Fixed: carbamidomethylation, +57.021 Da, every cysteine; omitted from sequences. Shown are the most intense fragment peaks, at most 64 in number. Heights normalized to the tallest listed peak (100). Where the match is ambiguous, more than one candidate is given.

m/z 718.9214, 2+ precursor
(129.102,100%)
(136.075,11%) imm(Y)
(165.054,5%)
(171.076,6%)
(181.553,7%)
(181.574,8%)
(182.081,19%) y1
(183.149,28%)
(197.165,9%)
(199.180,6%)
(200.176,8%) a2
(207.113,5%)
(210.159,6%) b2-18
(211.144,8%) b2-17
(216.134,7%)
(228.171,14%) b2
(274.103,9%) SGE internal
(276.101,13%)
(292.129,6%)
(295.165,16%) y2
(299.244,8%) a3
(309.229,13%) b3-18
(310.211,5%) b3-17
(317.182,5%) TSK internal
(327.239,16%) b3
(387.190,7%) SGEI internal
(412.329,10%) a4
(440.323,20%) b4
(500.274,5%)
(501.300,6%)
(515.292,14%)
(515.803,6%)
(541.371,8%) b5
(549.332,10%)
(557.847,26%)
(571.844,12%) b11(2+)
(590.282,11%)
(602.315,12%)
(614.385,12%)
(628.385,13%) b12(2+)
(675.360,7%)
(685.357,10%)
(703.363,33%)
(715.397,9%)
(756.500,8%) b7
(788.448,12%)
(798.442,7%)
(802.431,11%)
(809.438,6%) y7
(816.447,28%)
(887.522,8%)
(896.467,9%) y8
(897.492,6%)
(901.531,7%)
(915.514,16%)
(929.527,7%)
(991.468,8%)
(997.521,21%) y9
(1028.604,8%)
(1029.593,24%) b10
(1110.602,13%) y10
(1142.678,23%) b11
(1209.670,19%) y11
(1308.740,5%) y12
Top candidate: KVVITSKSGEILY
Probability: 0.99
Not ruled out: nothing close
Formula: C66H113N15O20
Calculated mass: 1435.8286 Da
Mass error: -0.3 ppm
Share of listed intensity explained: 41%
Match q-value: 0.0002
Protein: 1,4-alpha-glucan-branching enzyme (GBE1, Q04446)
Position in protein: 143-155
Measured neutral mass: 1435.828 Da

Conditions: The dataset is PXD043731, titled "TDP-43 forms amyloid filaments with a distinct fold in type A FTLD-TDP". Sample origin: Homo sapiens. Proteins were digested with chymotrypsin. Precursors were fragmented using HCD; instrument: Orbitrap Eclipse.